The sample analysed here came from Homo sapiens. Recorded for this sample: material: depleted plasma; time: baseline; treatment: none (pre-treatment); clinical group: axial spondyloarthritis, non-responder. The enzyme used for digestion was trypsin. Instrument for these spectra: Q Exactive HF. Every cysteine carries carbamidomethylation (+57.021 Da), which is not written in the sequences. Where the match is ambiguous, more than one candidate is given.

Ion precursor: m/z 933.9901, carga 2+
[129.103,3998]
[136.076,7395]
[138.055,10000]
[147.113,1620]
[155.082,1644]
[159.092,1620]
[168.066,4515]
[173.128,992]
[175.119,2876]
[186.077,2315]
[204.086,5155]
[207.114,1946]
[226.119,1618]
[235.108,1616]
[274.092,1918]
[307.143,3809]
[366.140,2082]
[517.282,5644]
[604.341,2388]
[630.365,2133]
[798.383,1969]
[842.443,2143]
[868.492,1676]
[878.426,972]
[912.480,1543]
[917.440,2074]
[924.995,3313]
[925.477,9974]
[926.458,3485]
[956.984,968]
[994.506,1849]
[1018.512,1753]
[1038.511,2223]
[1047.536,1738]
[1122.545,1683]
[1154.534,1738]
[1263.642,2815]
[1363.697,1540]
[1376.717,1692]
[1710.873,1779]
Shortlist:
- RIFSPFADLSELSATGR	90%
Mods: none | Chemical formula: C83H131N23O26 | Precursor error: +1.1 ppm | Share of listed intensity explained: 25% | Bond coverage: 5 of 16 | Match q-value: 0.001 | Source protein: Protein Z-dependent protease inhibitor (SERPINA10, Q9UK55) | Protein positions: 359-375 | Taxon: Homo sapiens | Measured neutral mass: 1865.966 Da
Assigned peaks:
[129.103,3998] "n/a"
[136.076,7395] "n/a"
[138.055,10000] "n/a"
[147.113,1620] "n/a"
[155.082,1644] "n/a"
[159.092,1620] "n/a"
[168.066,4515] "n/a"
[173.128,992] "n/a"
[175.119,2876] "y1"
[186.077,2315] "n/a"
[204.086,5155] "n/a"
[207.114,1946] "n/a"
[226.119,1618] "n/a"
[235.108,1616] "n/a"
[274.092,1918] "n/a"
[307.143,3809] "n/a"
[366.140,2082] "n/a"
[517.282,5644] "n/a"
[604.341,2388] "y6"
[630.365,2133] "n/a"
[798.383,1969] "n/a"
[842.443,2143] "n/a"
[868.492,1676] "n/a"
[878.426,972] "n/a"
[912.480,1543] "n/a"
[917.440,2074] "b8-NH3"
[924.995,3313] "p-H2O++"
[925.477,9974] "p-NH3++"
[926.458,3485] "n/a"
[956.984,968] "n/a"
[994.506,1849] "n/a"
[1018.512,1753] "n/a"
[1038.511,2223] "n/a"
[1047.536,1738] "n/a"
[1122.545,1683] "n/a"
[1154.534,1738] "n/a"
[1263.642,2815] "b11"
[1363.697,1540] "y13"
[1376.717,1692] "b12"
[1710.873,1779] "y16"